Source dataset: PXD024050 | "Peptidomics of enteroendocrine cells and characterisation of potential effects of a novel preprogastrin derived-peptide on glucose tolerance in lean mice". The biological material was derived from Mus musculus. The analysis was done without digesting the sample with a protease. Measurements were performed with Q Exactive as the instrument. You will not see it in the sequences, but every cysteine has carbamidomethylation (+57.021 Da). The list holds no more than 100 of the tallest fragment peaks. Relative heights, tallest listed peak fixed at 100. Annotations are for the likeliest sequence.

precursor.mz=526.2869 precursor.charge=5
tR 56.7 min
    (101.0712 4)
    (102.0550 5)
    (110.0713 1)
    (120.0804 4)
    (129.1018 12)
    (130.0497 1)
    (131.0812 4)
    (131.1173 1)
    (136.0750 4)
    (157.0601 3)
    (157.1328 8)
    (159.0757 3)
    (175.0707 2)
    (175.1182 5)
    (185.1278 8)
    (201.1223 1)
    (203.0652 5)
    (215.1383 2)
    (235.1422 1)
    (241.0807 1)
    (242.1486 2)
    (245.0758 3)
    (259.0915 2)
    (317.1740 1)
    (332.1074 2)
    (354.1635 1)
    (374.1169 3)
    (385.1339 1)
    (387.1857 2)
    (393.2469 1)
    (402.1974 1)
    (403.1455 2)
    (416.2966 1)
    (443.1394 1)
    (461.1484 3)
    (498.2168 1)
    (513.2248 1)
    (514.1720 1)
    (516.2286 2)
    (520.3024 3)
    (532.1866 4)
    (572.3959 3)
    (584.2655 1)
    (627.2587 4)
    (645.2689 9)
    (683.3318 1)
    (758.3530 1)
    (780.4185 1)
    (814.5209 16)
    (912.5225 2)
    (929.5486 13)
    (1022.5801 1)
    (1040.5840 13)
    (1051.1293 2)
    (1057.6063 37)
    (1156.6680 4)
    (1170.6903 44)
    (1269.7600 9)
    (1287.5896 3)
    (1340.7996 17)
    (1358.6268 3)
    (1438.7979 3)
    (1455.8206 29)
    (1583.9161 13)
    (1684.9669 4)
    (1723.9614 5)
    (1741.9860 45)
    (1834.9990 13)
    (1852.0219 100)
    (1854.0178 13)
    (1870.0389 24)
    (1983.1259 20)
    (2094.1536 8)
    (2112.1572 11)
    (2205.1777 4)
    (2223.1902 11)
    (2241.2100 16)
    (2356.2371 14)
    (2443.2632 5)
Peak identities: 175.1182 y1 | 416.2966 y3 | 572.3959 y4 | 814.5209 y6 | 929.5486 y7 | 1057.6063 y8 | 1170.6903 y9 | 1269.7600 y10 | 1340.7996 y11 | 1455.8206 y12 | 1583.9161 y13 | 1684.9669 y14 | 1741.9860 y15 | 1870.0389 y16 | 1983.1259 y17 | 2112.1572 y18 | 2241.2100 y19 | 2356.2371 y20 | 2443.2632 y21 | 185.1278 b2 | 387.1857 b4 | 516.2286 b5 | 645.2689 b6 | 758.3530 b7 | 1287.5896 b12 | 1358.6268 b13 | 912.5225 y7-NH3 | 1040.5840 y8-NH3 | 520.3024 y8-H2O 2+ | 1438.7979 y12-NH3 | 1723.9614 y15-H2O | 1852.0219 y16-H2O | 2094.1536 y18-H2O | 2223.1902 y19-H2O | 498.2168 b5-H2O | 627.2587 b6-H2O | 157.1328 a2 | 131.0812 internal-AS-CO | 159.0757 internal-AS | 175.0707 internal-SD-CO | 203.0652 internal-SD | 241.0807 internal-EE-H2O | 242.1486 internal-IQ | 245.0758 internal-DE | 259.0915 internal-EE | 332.1074 internal-SDE | 374.1169 internal-DEE | 402.1974 internal-GTKD | 403.1455 internal-ASDE | 461.1484 internal-SDEE | 101.0712 imm. Q | 102.0550 imm. E
Sequence: IASDEEIQGTKDAVIQDLERKLR [very strong]
Calculated mass: 2626.3926 Da
Explained intensity: 87%
Backbone bonds with an ion: 19 of 22
Precursor neutral mass: 2626.398 Da
Order not fixed by the main ion series: I1-A2, L18-E19, K21-L22